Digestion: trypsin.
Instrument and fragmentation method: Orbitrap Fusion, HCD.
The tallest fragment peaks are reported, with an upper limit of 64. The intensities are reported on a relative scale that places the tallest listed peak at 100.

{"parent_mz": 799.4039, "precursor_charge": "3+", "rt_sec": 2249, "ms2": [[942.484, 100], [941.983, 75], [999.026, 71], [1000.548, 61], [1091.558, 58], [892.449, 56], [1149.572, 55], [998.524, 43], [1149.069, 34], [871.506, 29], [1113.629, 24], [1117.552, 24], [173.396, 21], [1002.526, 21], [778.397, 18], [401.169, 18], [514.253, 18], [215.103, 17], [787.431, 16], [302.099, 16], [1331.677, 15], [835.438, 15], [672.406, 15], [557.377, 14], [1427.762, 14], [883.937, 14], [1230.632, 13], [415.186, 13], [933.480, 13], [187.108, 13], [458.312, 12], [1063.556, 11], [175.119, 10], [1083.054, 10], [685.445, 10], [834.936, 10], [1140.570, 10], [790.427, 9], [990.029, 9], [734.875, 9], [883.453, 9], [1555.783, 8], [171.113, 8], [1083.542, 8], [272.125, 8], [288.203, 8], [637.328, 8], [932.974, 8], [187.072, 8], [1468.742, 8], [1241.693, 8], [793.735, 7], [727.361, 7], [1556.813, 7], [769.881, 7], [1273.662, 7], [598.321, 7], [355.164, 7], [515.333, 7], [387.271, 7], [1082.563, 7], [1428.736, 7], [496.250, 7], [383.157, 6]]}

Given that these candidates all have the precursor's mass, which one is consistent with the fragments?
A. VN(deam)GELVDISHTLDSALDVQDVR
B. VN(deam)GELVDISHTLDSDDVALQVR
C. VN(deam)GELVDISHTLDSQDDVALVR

C: VN(deam)GELVDISHTLDSQDDVALVR.

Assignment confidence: secure, 99%
Matched peaks: 171.113 = int(VA), 175.119 = y1, 187.072 = int(GE), 187.108 = a2, 215.103 = b2, 272.125 = b3, 302.099 = int(N(deam)GE), 383.157 = b4-H2O, 387.271 = y3, 401.169 = b4, 415.186 = int(N(deam)GEL), 458.312 = y4, 514.253 = b5, 557.377 = y5, 672.406 = y6, 734.875 = y13²⁺, 769.881 = y14-NH3²⁺, 778.397 = y14²⁺, 787.431 = y7, 793.735 = prec-NH3³⁺, 834.936 = y15²⁺, 835.438 = y15²⁺ 13C, 883.453 = y16-H2O²⁺, 883.937 = y16-NH3²⁺, 892.449 = y16²⁺, 932.974 = y17-H2O²⁺, 933.480 = y17-NH3²⁺, 941.983 = y17²⁺, 942.484 = y17²⁺ 13C, 998.524 = y18²⁺, 999.026 = y18²⁺ 13C, 1002.526 = y9, 1082.563 = y20-H2O²⁺, 1083.054 = y20-NH3²⁺, 1091.558 = y20²⁺, 1117.552 = y10, 1140.570 = y21-NH3²⁺, 1149.069 = y21²⁺, 1149.572 = y21²⁺ 13C, 1230.632 = y11, 1331.677 = y12, 1468.742 = y13, 1555.783 = y14